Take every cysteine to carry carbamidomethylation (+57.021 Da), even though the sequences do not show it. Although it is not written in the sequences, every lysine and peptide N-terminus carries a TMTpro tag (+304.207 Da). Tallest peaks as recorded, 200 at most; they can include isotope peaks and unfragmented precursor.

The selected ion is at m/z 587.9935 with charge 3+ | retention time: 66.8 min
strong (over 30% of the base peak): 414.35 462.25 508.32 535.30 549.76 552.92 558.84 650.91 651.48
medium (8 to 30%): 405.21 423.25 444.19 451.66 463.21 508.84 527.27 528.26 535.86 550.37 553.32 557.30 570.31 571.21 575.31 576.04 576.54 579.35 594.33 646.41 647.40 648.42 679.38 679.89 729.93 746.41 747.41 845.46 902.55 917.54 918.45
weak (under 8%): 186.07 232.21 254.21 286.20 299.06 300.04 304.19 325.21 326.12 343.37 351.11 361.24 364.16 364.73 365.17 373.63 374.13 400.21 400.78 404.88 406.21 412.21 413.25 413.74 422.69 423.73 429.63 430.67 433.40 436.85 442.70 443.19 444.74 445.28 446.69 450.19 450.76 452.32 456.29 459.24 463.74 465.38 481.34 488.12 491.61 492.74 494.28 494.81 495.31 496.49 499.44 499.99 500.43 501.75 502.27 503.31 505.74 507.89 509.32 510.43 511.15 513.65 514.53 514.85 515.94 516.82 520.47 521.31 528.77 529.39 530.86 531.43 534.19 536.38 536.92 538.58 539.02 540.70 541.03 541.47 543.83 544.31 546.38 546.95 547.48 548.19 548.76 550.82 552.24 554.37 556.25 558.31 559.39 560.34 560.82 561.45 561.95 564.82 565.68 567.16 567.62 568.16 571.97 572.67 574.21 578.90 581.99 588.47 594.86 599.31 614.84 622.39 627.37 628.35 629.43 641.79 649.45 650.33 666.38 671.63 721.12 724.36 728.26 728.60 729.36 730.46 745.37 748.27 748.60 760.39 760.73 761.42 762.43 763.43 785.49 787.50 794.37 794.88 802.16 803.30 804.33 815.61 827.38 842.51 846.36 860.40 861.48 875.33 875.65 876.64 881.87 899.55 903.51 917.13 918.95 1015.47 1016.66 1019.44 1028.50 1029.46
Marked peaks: 304.19: y2, 405.21: y3, 462.25: y4, 575.31: y5, 646.41: y6, 747.41: y7, 860.40: y8, 917.54: y9, 746.41: b4, 845.46: b5, 423.25: b5++, 902.55: b6, 508.32: b7++, 558.84: b8++, 594.33: b9++, 650.91: b10++, 679.38: b11++, 729.93: b12++, 444.19: y4-H2O, 557.30: y5-H2O, 549.76: b8-H2O++, 406.21: y3 isotope, 463.21: y4 isotope, 748.27: y7 isotope, 846.36: b5 isotope, 903.51: b6 isotope, 918.45: y9 isotope
Likeliest peptide: QDPTVGITALGTER - almost certain
PTMs: only the fixed ones
Molecular formula: C69[13C]7H129N19[15N]2O26
Monoisotopic mass: 1760.9593 Da
Share of listed intensity explained: 41%
Cleavages seen: 9 of 13
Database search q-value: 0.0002
Precursor neutral mass: 1760.959 Da
Order taken from the database: Q1-T4, E13-R14

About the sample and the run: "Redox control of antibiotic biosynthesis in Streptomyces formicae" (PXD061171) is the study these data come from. Organism(s): Streptomyces formicae. Experimental condition: material: whole-cell biomass; medium: SFM agar; time: 5 days growth. Digestion enzyme: trypsin. The measurements used Orbitrap Eclipse as the mass spectrometer and CID for fragmentation. The fragment scans are low resolution (about ±0.5 m/z).